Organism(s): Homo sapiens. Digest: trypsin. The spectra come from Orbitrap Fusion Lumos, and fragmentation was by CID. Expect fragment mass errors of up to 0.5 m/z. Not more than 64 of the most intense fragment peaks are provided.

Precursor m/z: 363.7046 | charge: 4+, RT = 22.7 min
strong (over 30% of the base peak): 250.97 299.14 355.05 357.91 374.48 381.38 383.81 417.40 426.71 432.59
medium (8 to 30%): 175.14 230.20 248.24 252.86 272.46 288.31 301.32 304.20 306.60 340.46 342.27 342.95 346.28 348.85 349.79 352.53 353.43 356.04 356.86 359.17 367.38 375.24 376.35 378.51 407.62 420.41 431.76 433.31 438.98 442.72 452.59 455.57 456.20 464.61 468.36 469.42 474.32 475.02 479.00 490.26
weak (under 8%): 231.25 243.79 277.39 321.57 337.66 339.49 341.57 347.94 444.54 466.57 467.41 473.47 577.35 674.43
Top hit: (tmt)-IEELYASLER
Assignment confidence: moderate, 75%
Could also be: (tmt)-GPAHC(cam)LLLGER [very weak, 5%]
Neutral mass: 1450.789 Da
Annotated peaks (top candidate): 175.14 y1 | 288.31 y5(2+) | 304.20 y2 | 417.40 y3 | 426.71 y7(2+) | 475.02 b6(2+)